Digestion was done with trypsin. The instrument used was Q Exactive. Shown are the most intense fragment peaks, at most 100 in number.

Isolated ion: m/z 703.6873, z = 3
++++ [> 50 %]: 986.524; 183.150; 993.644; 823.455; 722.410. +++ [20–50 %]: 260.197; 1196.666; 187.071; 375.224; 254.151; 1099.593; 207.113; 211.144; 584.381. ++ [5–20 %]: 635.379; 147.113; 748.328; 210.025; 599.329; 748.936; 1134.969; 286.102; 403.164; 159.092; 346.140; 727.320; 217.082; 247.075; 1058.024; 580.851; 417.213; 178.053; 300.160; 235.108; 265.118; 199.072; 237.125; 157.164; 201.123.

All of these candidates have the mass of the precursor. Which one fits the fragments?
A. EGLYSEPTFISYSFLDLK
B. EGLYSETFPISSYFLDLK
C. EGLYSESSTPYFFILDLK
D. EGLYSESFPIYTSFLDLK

Final answer: D, EGLYSESFPIYTSFLDLK.

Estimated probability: 99%
Marked peaks:
147.113	y1
260.197	y2
375.224	y3
635.379	y5
722.410	y6
823.455	y7
986.524	y8
1099.593	y9
1196.666	y10
187.071	b2
300.160	b3
748.328	b7-18
183.150	internal-PI-28
199.072	internal-SE-18
207.113	internal-SF-28
211.144	internal-PI
217.082	internal-SE
235.108	internal-SF
237.125	internal-YT-28
265.118	internal-YT